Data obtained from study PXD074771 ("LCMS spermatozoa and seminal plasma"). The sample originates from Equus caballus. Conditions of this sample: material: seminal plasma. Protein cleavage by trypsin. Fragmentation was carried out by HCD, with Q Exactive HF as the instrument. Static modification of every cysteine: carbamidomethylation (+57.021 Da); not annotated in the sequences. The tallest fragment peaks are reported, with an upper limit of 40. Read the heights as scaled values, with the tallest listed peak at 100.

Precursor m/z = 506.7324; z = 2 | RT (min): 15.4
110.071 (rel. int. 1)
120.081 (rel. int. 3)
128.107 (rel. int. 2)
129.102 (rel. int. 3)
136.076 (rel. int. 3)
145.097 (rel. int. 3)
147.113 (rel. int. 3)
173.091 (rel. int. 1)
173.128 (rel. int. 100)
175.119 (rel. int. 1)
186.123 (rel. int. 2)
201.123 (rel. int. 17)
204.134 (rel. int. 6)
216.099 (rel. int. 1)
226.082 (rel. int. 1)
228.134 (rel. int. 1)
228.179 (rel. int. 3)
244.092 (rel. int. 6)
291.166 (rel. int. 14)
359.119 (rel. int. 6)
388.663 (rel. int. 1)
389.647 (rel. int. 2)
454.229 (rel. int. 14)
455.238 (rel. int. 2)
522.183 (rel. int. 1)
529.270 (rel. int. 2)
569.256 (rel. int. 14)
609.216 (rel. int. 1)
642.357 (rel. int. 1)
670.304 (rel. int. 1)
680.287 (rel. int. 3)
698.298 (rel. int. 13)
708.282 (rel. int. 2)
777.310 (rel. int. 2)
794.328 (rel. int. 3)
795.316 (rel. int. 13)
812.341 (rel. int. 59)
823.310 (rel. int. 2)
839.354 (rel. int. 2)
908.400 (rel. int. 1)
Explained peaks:
147.113	y1
204.134	y2
291.166	y3
454.229	y4
569.256	y5
698.298	y6
812.341	y7
201.123	b2
129.102	y1-H2O
186.123	y2-H2O
680.287	y6-H2O
794.328	y7-H2O
795.316	y7-NH3
908.400	y8-NH3
173.128	a2
216.099	int(NE-CO)
226.082	int(NE-H2O)
228.134	int(LN)
244.092	int(NE)
359.119	int(NED)
522.183	int(NEDY)
136.076	immonium Y
Peptide: SLNEDYSGK
Reliability: 99%
Not ruled out: none
Formula: C42H65N11O18
Calculated monoisotopic mass: 1011.4509 Da
Precursor mass error: -0.6 ppm
Intensity explained: 89%
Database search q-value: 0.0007
Taxon: Equus caballus
Specificity: one end was not made by the enzyme
Order not fixed by the main ion series: S1-L2